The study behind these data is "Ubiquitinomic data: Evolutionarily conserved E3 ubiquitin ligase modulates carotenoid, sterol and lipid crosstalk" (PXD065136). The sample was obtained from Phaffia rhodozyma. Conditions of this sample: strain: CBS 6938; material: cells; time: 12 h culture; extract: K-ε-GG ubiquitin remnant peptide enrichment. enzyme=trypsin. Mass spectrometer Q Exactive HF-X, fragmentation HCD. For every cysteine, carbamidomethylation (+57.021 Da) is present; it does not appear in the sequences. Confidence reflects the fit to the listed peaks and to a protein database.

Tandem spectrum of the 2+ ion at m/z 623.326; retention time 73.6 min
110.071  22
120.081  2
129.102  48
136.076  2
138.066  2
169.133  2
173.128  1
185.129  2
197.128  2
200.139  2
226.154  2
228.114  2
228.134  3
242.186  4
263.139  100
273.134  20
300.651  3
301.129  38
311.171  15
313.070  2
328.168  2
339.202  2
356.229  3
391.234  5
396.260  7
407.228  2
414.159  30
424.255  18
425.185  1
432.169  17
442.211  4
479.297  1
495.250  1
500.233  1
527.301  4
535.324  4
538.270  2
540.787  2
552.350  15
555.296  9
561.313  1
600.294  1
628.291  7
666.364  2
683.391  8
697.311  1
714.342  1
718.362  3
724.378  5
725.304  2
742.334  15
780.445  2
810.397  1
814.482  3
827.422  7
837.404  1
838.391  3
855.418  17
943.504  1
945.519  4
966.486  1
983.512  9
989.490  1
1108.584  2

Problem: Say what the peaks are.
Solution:
- y2, 263.14
- y3, 391.23
- y7, 814.48
- y8, 945.52
- y9, 1108.58
- b2, 301.13
- b3, 432.17
- b5, 628.29
- b6, 742.33
- b7, 855.42
- b8, 983.51
- b9^2, 540.79
- b3-H2O, 414.16
- b6-NH3, 725.30
- b7-H2O, 837.40
- b7-NH3, 838.39
- b8-NH3, 966.49
- a2, 273.13
- a5, 600.29
- a6, 714.34
- a7, 827.42
- internal-PV-CO, 169.13
- internal-PV, 197.13
- internal-NL-CO, 200.14
- internal-KP, 226.15
- internal-NL, 228.13
- internal-LK, 242.19
- internal-PVN, 311.17
- internal-MPV, 328.17
- internal-NLK, 356.23
- internal-PVNL, 424.26
- internal-MPVN, 442.21
- internal-PVNLK, 552.35
- imm. H, 110.07
- imm. F, 120.08
- imm. Y, 136.08

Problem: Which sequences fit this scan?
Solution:
  HYMPVNLKPF, probability 99%

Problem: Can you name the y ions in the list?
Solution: y2, y3, y7, y8 and y9.

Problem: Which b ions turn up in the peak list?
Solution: b2, b3, b5, b6, b7, b8 and b9.

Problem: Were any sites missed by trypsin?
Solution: No.

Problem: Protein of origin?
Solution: Uricase (A0A0F7SNW7), residues 280 to 289 (shared; other genes: 1).